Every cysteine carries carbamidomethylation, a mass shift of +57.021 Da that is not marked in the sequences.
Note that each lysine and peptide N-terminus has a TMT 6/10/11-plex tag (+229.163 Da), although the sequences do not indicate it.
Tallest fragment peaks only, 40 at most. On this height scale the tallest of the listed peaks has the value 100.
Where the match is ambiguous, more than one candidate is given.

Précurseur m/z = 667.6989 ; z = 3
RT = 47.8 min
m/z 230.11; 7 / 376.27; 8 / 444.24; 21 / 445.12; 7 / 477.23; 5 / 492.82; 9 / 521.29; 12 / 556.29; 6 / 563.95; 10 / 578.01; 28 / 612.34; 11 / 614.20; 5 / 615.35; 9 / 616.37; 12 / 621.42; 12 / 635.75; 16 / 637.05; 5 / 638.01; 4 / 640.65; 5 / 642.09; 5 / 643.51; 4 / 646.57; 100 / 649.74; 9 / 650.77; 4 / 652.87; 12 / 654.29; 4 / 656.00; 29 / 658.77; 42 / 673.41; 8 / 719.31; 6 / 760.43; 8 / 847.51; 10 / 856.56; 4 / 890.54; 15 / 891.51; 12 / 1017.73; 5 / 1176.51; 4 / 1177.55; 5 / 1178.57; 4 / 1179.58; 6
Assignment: CEVTHQGLSSPVTK [confident]
Mods: only the fixed ones
Elemental formula: C80[13C]8H147N21[15N]2O27S
Calculated mass: 2000.0767 Da
Error: -0.9 ppm
Share of listed intensity explained: 33%
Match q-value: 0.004
Annotated peaks:
y1	376.27
y2	477.23
b6²⁺	492.82
b7²⁺	521.29
b8²⁺	578.01
b9-H2O²⁺	612.34
b9²⁺	621.42
y10²⁺	642.09
b10-H2O²⁺	656.00
y4	673.41
b4	719.31
y5	760.43
y6	847.51
b5	856.56
y8	1017.73

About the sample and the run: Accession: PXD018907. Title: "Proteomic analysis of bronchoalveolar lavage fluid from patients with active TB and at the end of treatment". The sample under study is from Homo sapiens. Sample conditions: material: bronchoalveolar lavage fluid supernatant; mixed groups: active TB pretreatment and end of treatment in one TMT set; extract: albumin and IgG depleted, C18 StageTip fractionated peptides; fraction: fraction 3. The protease here was trypsin. Peptides were fragmented with CID and the spectra were recorded on Orbitrap Fusion Lumos. Low-resolution MS/MS; allow 0.5 m/z on fragment masses.